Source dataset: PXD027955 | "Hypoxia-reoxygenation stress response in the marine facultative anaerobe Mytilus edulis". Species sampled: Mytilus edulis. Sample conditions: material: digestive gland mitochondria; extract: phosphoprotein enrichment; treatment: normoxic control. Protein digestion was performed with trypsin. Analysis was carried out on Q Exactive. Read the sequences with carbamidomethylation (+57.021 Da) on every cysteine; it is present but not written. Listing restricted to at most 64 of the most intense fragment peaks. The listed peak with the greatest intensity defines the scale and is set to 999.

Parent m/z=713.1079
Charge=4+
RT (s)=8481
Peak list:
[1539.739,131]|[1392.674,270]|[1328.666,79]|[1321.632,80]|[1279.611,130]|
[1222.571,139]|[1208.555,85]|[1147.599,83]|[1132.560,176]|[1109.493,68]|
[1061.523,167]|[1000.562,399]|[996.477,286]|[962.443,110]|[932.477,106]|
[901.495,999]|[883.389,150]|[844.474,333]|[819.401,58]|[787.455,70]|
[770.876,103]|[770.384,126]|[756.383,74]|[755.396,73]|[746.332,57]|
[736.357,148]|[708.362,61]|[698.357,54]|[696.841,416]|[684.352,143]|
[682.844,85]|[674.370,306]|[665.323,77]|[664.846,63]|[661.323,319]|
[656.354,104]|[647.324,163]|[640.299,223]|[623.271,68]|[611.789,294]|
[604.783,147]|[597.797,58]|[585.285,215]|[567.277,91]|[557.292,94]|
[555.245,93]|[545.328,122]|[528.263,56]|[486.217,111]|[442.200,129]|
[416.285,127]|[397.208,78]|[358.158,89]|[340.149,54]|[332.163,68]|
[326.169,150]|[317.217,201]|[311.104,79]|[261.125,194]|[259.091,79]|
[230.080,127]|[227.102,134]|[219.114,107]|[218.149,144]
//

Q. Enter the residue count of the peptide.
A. 26 residues in total.

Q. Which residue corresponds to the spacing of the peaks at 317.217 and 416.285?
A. Taking the difference yields 99.068, in agreement with valine (V), residue mass 99.068.

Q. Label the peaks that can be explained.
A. 218.149 = y(2)+, 317.217 = y(3)+, 416.285 = y(4)+, 545.328 = y(5)+, 674.370 = y(6)+, 787.455 = y(7)+, 844.474 = y(8)+, 901.495 = y(9)+, 1000.562 = y(10)+, 1147.599 = y(11)+, 261.125 = b(2)+, 332.163 = b(3)+, 746.332 = b(7)+, 883.389 = b(8)+, 442.200 = b(8)++, 996.477 = b(9)+, 1222.571 = b(11)+, 611.789 = b(11)++, 1321.632 = b(12)+, 661.323 = b(12)++, 1392.674 = b(13)+, 696.841 = b(13)++, 1539.739 = b(14)+, 656.354 = y(6)-H2O+, 647.324 = y(12)-NH3++, 819.401 = b(8)-CH4SO+, 932.477 = b(9)-CH4SO+, 1208.555 = b(22)-H2O++, 227.102 = internal PE, 259.091 = internal EE, 311.104 = internal YM[+15.9949], 326.169 = internal PEV, 340.149 = internal ELD-H2O, 358.158 = internal ELD, 397.208 = internal PEVA

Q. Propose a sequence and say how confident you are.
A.
1. IM[+15.9949]AGELDHLPEVAFYM[+15.9949]VGGIEEVVAK - confident, 99%

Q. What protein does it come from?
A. ATP synthase subunit beta (MEDL_31158, A0A8S3S6H1), residues 472 to 497.

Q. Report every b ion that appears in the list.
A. b2, b3, b7, b8, b9, b11, b12, b13 and b14.

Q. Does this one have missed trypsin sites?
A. There are none.

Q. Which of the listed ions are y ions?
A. y2, y3, y4, y5, y6, y7, y8, y9, y10 and y11.